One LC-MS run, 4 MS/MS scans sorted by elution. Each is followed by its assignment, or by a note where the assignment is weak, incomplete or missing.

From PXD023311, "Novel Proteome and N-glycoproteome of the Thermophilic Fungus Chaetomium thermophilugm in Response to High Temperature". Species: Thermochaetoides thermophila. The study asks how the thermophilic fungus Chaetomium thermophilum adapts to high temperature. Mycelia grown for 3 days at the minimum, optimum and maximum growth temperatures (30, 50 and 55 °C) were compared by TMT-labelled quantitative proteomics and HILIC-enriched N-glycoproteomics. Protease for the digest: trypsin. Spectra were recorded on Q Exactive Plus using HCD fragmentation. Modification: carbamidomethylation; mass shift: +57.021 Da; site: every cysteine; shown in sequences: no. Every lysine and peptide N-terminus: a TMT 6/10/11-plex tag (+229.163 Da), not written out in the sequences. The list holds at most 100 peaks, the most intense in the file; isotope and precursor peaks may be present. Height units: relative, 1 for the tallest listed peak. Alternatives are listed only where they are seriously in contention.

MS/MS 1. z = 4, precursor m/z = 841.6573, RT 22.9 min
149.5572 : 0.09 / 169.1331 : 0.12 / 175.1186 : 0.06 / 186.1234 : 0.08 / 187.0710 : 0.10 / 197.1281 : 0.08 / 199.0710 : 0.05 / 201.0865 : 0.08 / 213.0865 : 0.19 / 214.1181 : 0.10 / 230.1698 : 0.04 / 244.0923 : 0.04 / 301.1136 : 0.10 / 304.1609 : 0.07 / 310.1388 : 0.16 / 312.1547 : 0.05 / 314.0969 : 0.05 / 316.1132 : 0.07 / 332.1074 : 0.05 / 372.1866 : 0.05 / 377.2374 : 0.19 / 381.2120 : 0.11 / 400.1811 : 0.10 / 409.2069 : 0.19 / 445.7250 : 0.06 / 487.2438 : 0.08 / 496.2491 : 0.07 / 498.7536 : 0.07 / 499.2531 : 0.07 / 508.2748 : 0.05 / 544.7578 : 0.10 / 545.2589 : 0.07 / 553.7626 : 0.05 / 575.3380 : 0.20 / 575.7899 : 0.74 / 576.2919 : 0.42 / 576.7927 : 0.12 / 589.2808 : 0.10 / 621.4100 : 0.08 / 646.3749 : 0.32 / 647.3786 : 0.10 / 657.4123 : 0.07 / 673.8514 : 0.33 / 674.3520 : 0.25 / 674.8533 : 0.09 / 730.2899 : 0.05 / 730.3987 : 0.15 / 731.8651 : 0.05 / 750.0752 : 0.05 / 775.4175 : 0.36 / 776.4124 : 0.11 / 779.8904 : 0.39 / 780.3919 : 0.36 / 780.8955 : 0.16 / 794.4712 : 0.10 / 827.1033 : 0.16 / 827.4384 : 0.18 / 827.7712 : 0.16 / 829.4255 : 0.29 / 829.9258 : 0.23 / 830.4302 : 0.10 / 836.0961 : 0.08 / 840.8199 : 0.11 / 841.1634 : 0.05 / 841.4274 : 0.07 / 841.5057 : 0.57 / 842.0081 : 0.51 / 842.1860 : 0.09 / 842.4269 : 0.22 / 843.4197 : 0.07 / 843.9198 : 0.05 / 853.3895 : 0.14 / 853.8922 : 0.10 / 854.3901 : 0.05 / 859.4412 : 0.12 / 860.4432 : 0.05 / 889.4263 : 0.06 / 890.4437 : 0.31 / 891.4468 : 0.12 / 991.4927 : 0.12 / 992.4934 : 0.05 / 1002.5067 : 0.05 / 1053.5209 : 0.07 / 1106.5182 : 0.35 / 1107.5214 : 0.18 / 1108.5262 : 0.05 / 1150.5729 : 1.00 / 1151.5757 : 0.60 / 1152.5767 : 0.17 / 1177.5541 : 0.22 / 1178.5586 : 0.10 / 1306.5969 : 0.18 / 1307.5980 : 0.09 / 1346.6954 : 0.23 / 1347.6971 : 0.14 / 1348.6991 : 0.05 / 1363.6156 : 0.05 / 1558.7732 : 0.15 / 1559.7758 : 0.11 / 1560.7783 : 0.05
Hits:
- FPTAEDTDAEGENVVPDPVPGHEGFTHLR selected as M+1 (near certain)
Bond coverage: 19 of 28; Protein's organism: Chaetomium thermophilum
Peak labels: 169.1331 -> internal-VP-CO; 175.1186 -> y1; 186.1234 -> internal-NV-CO; 187.0710 -> internal-DA; 197.1281 -> internal-VP; 201.0865 -> internal-AE; 213.0865 -> internal-PD; 214.1181 -> internal-NV; 230.1698 -> intact tag; 244.0923 -> internal-EN; 301.1136 -> internal-GEN; 310.1388 -> internal-PDP; 312.1547 -> internal-VPD; 314.0969 -> internal-DTD-H2O; 316.1132 -> internal-AED; 332.1074 -> internal-DTD; 377.2374 -> b1; 400.1811 -> internal-GENV; 409.2069 -> internal-VPDP; 498.7536 -> y8++; 499.2531 -> y8++ M+1; 575.3380 -> b3; 575.7899 -> y10++; 576.2919 -> y10++ M+1; 576.7927 -> y10++ M+2; 646.3749 -> b4; 647.3786 -> b4 M+1; 673.8514 -> y12++; 674.3520 -> y12++ M+1; 674.8533 -> y12++ M+2; 730.3987 -> y6; 775.4175 -> b5; 779.8904 -> y14++; 780.3919 -> y14++ M+1; 780.8955 -> y14++ M+2; 829.4255 -> y15++; 829.9258 -> y15++ M+1; 830.4302 -> y15++ M+2; 859.4412 -> y7; 860.4432 -> y7 M+1; 890.4437 -> b6; 891.4468 -> b6 M+1; 991.4927 -> b7; 992.4934 -> b7 M+1; 1053.5209 -> y9; 1106.5182 -> b8; 1107.5214 -> b8 M+1; 1108.5262 -> b8 M+2; 1150.5729 -> y10; 1151.5757 -> y10 M+1; 1152.5767 -> y10 M+2; 1177.5541 -> b9; 1178.5586 -> b9 M+1; 1306.5969 -> b10; 1307.5980 -> b10 M+1; 1346.6954 -> y12; 1347.6971 -> y12 M+1; 1348.6991 -> y12 M+2; 1363.6156 -> b11; 1558.7732 -> y14; 1559.7758 -> y14 M+1; 1560.7783 -> y14 M+2

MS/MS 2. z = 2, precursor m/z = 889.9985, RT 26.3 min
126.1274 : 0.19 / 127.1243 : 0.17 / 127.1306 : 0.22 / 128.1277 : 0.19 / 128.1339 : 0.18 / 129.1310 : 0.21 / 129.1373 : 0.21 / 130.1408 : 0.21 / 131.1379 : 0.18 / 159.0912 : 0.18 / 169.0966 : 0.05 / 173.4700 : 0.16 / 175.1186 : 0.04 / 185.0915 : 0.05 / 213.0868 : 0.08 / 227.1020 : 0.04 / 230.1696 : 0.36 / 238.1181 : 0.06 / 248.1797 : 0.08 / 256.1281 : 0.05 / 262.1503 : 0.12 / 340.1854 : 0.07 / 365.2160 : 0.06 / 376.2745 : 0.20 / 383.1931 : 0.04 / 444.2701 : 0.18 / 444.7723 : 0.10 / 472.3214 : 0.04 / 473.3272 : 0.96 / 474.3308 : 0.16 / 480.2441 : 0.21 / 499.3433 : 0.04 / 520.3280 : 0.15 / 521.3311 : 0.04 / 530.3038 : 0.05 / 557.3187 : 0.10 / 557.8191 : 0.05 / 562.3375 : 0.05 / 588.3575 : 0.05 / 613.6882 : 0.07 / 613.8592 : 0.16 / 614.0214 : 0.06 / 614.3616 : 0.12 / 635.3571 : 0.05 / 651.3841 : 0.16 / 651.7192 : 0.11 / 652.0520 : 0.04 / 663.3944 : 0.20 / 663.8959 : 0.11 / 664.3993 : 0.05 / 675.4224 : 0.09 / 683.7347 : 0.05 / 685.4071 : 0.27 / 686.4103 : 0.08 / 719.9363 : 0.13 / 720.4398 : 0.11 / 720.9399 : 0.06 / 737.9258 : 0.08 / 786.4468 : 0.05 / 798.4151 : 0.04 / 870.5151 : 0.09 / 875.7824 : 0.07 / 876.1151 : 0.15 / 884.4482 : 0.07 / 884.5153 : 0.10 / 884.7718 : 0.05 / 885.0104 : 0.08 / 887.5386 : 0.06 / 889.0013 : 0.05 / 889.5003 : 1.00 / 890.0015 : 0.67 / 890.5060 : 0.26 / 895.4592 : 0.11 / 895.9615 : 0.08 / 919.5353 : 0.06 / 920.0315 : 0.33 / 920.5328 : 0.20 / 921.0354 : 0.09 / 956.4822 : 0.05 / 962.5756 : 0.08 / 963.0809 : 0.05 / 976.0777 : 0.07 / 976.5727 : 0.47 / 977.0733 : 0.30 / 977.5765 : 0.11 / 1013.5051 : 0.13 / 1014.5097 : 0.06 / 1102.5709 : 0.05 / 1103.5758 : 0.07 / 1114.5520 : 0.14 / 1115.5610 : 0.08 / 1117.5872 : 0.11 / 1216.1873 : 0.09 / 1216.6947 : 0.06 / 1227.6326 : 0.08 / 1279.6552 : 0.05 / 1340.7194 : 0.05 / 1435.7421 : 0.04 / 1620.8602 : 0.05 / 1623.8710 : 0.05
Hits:
- LGVACLSGDLGEK selected as M+2 (likely)
Peak labels: 126.1274 -> tag reporter; 127.1243 -> tag reporter; 127.1306 -> tag reporter; 128.1277 -> tag reporter; 128.1339 -> tag reporter; 129.1310 -> tag reporter; 129.1373 -> tag reporter; 130.1408 -> tag reporter; 131.1379 -> tag reporter; 230.1696 -> intact tag; 376.2745 -> y1; 499.3433 -> b3; 562.3375 -> y3; 675.4224 -> y4; 889.0013 -> p++; 889.5003 -> p++ M+1; 890.0015 -> p++ M+2; 890.5060 -> p++ M+3; 1102.5709 -> b9; 1103.5758 -> b9 M+1

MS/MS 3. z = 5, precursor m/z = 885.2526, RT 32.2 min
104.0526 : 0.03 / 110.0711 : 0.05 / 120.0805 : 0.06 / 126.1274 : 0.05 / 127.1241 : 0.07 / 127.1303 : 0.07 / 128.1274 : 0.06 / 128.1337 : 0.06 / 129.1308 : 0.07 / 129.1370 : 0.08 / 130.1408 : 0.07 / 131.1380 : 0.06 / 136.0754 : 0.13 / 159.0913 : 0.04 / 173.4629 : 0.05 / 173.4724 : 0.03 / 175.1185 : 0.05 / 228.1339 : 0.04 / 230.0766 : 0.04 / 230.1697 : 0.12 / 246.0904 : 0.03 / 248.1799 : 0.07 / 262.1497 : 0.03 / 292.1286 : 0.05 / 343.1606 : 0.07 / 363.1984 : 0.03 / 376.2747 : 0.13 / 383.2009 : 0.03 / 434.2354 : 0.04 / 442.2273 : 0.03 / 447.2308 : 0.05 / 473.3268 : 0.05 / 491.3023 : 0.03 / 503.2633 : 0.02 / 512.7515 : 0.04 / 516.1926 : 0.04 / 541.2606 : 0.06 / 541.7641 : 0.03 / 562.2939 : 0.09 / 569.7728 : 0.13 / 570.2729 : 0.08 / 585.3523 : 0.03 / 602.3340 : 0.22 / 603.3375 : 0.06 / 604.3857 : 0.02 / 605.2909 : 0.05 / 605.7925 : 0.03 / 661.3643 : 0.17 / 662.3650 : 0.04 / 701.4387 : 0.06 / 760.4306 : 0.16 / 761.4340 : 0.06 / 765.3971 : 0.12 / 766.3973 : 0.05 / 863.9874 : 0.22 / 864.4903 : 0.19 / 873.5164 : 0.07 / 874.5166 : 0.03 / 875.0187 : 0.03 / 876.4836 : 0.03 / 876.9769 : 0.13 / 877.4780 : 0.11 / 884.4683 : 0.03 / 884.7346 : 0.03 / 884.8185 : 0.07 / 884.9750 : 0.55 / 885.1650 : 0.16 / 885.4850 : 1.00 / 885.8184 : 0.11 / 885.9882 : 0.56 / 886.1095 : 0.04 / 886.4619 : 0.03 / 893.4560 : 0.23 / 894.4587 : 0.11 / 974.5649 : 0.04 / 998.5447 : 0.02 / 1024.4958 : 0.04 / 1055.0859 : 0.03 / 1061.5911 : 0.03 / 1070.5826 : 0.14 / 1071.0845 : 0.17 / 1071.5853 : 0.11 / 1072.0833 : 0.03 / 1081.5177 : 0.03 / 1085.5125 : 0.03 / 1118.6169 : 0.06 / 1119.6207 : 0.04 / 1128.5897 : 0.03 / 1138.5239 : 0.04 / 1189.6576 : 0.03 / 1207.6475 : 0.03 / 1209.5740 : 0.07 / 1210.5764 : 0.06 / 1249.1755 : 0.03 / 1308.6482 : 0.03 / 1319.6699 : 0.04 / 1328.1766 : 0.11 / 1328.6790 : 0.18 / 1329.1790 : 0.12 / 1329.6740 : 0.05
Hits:
- ESGVYQMGGAVLNDVP[Oxidation]TSDDPKDFSFAGSTLVVQATSR selected as M+2 (very likely)
Bond coverage: 21 of 37; Protein's organism: Chaetomium thermophilum
Peak labels: 104.0526 -> imm. M; 120.0805 -> imm. F; 126.1274 -> tag reporter; 127.1241 -> tag reporter; 127.1303 -> tag reporter; 128.1274 -> tag reporter; 128.1337 -> tag reporter; 129.1308 -> tag reporter; 129.1370 -> tag reporter; 130.1408 -> tag reporter; 131.1380 -> tag reporter; 136.0754 -> imm. Y; 175.1185 -> y1; 228.1339 -> internal-LN; 230.0766 -> internal-ND; 230.1697 -> intact tag; 246.0904 -> internal-MGG; 262.1497 -> y2; 292.1286 -> internal-YQ; 343.1606 -> internal-LND; 363.1984 -> y3; 434.2354 -> y4; 442.2273 -> internal-VLND; 503.2633 -> b3; 562.2939 -> y5; 602.3340 -> b4; 603.3375 -> b4 M+1; 661.3643 -> y6; 662.3650 -> y6 M+1; 760.4306 -> y7; 761.4340 -> y7 M+1; 765.3971 -> b5; 766.3973 -> b5 M+1; 873.5164 -> y8; 874.5166 -> y8 M+1; 893.4560 -> b6; 894.4587 -> b6 M+1; 974.5649 -> y9; 1024.4958 -> b7; 1061.5911 -> y10; 1070.5826 -> y18++; 1071.0845 -> y18++ M+1; 1071.5853 -> y18++ M+2; 1072.0833 -> y18++ M+3; 1081.5177 -> b8; 1118.6169 -> y11; 1119.6207 -> y11 M+1; 1189.6576 -> y12; 1209.5740 -> b10; 1210.5764 -> b10 M+1; 1308.6482 -> b11

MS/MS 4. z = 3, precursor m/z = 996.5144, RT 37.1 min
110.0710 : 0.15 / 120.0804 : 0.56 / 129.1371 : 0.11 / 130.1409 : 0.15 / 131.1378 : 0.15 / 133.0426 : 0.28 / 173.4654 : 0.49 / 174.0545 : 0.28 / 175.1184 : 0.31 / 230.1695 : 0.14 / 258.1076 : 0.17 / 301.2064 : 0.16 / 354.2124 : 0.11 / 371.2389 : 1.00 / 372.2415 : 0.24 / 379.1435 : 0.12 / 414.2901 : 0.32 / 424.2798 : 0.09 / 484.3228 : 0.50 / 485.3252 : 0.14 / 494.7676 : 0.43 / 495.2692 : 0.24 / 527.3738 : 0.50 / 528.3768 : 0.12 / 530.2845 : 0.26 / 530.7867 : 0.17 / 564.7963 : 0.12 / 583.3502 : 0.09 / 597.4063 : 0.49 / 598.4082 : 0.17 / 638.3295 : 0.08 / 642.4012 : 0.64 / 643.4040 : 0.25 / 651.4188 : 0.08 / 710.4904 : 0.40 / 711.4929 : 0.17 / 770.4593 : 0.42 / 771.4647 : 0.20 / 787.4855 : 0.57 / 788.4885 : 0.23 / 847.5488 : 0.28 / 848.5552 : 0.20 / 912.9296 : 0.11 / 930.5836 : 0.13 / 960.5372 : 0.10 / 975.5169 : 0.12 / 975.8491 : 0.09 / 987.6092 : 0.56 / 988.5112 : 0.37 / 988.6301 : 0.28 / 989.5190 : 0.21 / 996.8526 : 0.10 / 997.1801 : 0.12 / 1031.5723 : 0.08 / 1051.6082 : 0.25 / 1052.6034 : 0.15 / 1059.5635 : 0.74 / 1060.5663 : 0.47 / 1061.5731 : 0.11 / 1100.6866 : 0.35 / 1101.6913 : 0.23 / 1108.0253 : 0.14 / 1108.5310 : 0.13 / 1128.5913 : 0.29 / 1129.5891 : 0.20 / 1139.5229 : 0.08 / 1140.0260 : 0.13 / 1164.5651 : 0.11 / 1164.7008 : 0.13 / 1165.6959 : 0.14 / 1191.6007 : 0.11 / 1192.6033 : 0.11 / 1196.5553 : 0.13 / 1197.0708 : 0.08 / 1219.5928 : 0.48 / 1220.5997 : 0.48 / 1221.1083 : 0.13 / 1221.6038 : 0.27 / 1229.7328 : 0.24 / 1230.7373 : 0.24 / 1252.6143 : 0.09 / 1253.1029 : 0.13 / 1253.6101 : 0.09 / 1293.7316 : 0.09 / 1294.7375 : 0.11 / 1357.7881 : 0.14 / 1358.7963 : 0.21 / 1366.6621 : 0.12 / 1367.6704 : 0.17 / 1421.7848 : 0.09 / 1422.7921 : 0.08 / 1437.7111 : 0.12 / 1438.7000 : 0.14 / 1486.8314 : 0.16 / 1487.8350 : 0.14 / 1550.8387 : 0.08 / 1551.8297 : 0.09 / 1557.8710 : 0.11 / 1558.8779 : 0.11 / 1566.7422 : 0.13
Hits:
- ALIDQW[Dioxidation]ACFAEQELGM[Oxidation]HLLLPVR (very likely)
Bond coverage: 18 of 22; Protein's organism: Chaetomium thermophilum
Peak labels: 110.0710 -> imm. H; 120.0804 -> imm. F; 129.1371 -> tag reporter; 130.1409 -> tag reporter; 131.1378 -> tag reporter; 133.0426 -> imm. C(cam); 175.1184 -> y1; 230.1695 -> intact tag; 258.1076 -> internal-EQ; 301.2064 -> b1; 354.2124 -> y3-NH3; 371.2389 -> y3; 372.2415 -> y3 M+1; 379.1435 -> internal-ACF; 414.2901 -> b2; 424.2798 -> y7++; 484.3228 -> y4; 485.3252 -> y4 M+1; 527.3738 -> b3; 528.3768 -> b3 M+1; 597.4063 -> y5; 598.4082 -> y5 M+1; 642.4012 -> b4; 643.4040 -> b4 M+1; 710.4904 -> y6; 711.4929 -> y6 M+1; 770.4593 -> b5; 771.4647 -> b5 M+1; 847.5488 -> y7; 848.5552 -> y7 M+1; 930.5836 -> y8-CH4SO; 987.6092 -> y9-CH4SO; 1031.5723 -> a7; 1051.6082 -> y9; 1052.6034 -> y9 M+1; 1059.5635 -> b7; 1060.5663 -> b7 M+1; 1061.5731 -> b7 M+2; 1100.6866 -> y10-CH4SO; 1101.6913 -> y10-CH4SO M+1; 1139.5229 -> b17++; 1140.0260 -> b17++ M+1; 1164.5651 -> y19-H2O++; 1191.6007 -> a8; 1192.6033 -> a8 M+1; 1219.5928 -> b8; 1220.5997 -> b8 M+1; 1221.6038 -> b8 M+2; 1229.7328 -> y11-CH4SO; 1230.7373 -> y11-CH4SO M+1; 1252.6143 -> b19++; 1293.7316 -> y11; 1294.7375 -> y11 M+1; 1357.7881 -> y12-CH4SO; 1358.7963 -> y12-CH4SO M+1; 1366.6621 -> b9; 1367.6704 -> b9 M+1; 1421.7848 -> y12; 1422.7921 -> y12 M+1; 1437.7111 -> b10; 1486.8314 -> y13-CH4SO; 1487.8350 -> y13-CH4SO M+1; 1550.8387 -> y13; 1551.8297 -> y13 M+1; 1557.8710 -> y14-CH4SO; 1558.8779 -> y14-CH4SO M+1; 1566.7422 -> b11